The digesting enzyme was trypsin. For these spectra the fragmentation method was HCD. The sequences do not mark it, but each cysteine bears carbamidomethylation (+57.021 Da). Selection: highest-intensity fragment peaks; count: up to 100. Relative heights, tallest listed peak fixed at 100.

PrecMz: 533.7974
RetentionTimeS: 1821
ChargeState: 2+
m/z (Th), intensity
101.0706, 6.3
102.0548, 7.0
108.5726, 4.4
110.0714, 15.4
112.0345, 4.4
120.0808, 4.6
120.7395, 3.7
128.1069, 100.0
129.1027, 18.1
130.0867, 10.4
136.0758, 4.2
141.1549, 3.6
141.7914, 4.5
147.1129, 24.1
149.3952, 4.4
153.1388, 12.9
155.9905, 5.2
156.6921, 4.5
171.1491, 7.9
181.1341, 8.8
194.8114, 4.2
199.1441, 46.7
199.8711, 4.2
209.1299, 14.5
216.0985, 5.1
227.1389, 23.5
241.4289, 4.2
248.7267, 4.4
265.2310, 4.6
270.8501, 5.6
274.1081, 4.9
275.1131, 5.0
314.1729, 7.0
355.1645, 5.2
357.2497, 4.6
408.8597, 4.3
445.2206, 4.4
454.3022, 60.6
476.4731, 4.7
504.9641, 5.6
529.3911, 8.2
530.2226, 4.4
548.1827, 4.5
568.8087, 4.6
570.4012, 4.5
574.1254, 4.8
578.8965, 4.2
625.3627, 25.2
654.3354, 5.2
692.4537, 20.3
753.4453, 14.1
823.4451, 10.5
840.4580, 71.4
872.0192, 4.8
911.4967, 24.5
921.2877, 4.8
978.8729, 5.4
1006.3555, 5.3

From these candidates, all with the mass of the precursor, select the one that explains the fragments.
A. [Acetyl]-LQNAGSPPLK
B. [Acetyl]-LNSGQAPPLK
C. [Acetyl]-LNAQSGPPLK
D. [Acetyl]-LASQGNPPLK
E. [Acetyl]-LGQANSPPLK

Choice D ([Acetyl]-LASQGNPPLK). A count of matched b and y ions gives 4 for A, 4 for B, 4 for C, 8 for D and 4 for E.

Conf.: 99%
Marked peaks:
a1 128.1069
y8 840.4580
y4 454.3022
a2 199.1441
y6 625.3627
y9 911.4967
y1 147.1129
b2 227.1389
y1-H2O 129.1027
b2-H2O 209.1299
y1-NH3 130.0867
b3 314.1729
immonium Q 101.0706
internal-SQ 216.0985
y3 357.2497